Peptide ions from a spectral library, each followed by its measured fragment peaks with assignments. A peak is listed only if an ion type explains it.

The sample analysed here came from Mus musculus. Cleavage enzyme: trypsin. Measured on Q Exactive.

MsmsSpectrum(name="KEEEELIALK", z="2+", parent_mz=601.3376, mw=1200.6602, mz=np.array([130.087, 147.113, 240.135, 241.083, 241.119, 242.187, 258.145, 259.093, 260.197, 331.235, 369.178, 370.125, 372.178, 388.136, 444.318, 501.220, 557.405, 592.826, 645.272, 686.444, 730.360, 740.346, 741.333, 758.358, 815.490, 871.442, 914.482, 924.468, 925.453, 942.479, 944.535, 1055.558, 1073.574]), intensity=np.array([52, 75, 45, 22, 10, 9, 23, 24, 46, 89, 8, 10, 9, 31, 32, 16, 25, 47, 19, 17, 8, 11, 27, 82, 25, 49, 10, 21, 9, 72, 69, 21, 100]), label=["y1-17", "y1", "b2-18", "int EE-18", "b2-17", "y2-18", "b2", "int EE", "y2", "y3", "b3-18", "int EEE-18", "int EEL", "int EEE", "y4", "int EEEL", "y5", "p-17^2+", "b5", "y6", "a6", "b6-18", "b6-17", "b6", "y7", "b7", "a8", "b8-18", "b8-17", "b8", "y8", "b9", "y9"])
How sure: confident, 99%

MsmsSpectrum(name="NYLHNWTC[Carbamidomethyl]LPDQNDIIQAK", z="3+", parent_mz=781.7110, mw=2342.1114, mz=np.array([130.087, 133.043, 136.076, 147.113, 185.092, 213.088, 218.150, 250.119, 252.110, 278.112, 328.197, 329.182, 341.145, 343.161, 346.208, 459.292, 500.261, 528.253, 562.783, 570.215, 571.296, 572.377, 627.838, 642.299, 683.300, 687.402, 801.447, 828.380, 911.418, 912.405, 912.480, 929.427, 929.508, 1044.533, 1071.446, 1089.456, 1124.564, 1141.586, 1202.538]), intensity=np.array([4, 5, 13, 4, 5, 5, 13, 15, 8, 4, 5, 5, 17, 5, 15, 23, 4, 18, 5, 30, 35, 16, 5, 13, 15, 12, 14, 22, 22, 5, 13, 19, 10, 16, 5, 21, 11, 100, 18]), label=["y1-17", "imm. C(cam)", "imm. Y", "y1", "int PD-28", "int PD", "y2", "a2", "int HN", "b2", "y3-18", "y3-17", "int PDQ", "int NDI", "y3", "y4", "a4", "b4", "y10-17^2+", "int PDQND", "y10^2+", "y5", "y11^2+", "b5", "int PDQNDI", "y6", "y7", "b6", "b7-18", "b7-17", "y8-17", "b7", "y8", "y9", "b8-18", "b8", "y10-17", "y10", "b9"])
How sure: confident, 99%

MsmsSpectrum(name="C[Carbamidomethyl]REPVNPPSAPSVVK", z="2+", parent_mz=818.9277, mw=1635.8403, mz=np.array([130.087, 147.113, 246.182, 300.113, 432.282, 529.335, 642.304, 687.336, 739.323, 756.346, 810.409, 881.507, 1080.526, 1108.520, 1292.608, 1363.679, 1391.671, 1490.753]), intensity=np.array([6, 8, 19, 5, 20, 37, 10, 6, 7, 100, 7, 33, 27, 48, 8, 16, 10, 9]), label=["y1-17", "y1", "y2", "b2-17", "y4", "y5", "b5", "b13-18^2+", "b6-17", "b6", "p-17^2+", "y9", "a10", "b10", "b12", "a13", "b13", "b14"])
How sure: confident, 99%